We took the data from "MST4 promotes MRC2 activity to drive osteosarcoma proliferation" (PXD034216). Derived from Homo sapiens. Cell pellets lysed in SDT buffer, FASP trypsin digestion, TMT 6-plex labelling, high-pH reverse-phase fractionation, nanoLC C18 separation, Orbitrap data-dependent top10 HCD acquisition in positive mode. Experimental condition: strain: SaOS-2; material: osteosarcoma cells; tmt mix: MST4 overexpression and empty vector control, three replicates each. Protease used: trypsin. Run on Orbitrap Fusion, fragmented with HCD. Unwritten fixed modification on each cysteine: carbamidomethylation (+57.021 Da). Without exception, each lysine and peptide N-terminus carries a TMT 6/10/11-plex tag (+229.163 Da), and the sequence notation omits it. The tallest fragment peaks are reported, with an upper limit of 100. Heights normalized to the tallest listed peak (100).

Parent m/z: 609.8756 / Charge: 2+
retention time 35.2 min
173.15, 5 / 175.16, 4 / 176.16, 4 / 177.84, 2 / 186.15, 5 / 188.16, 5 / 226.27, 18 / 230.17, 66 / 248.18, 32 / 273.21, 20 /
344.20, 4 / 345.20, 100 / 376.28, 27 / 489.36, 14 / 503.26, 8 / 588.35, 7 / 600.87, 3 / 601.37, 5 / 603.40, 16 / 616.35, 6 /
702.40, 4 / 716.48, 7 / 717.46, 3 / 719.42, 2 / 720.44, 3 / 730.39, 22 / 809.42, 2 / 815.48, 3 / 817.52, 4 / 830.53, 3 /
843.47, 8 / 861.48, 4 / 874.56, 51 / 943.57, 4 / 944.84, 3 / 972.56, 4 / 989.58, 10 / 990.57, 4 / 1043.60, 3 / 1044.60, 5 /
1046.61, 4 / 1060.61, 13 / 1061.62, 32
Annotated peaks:
376.28,y(1) +K
489.36,y(2) +I
603.40,y(3) +N
716.48,y(4) +L
817.52,y(5) +T
874.56,y(6) +G
345.20,b(1) +N(deam)
503.26,b(3) +GT
616.35,b(4) +L
730.39,b(5) +N
843.47,b(6) +I
588.35,a(4)
702.40,a(5)
815.48,a(6)
600.87,prec-H2O++
601.37,prec-NH3++
230.17,whole tag
Suggested sequence: N(deam)GTLNIK (almost certain, 99%)
Modifications: deamidation on N1
Molecular formula: C48[13C]8H97N11[15N]2O16
Monoisotopic mass: 1217.7385 Da
Explained intensity: 64%
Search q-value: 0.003
Protein match: RNA cytidine acetyltransferase (NAT10, Q9H0A0)
Position in protein: 82-88
Taxon: Homo sapiens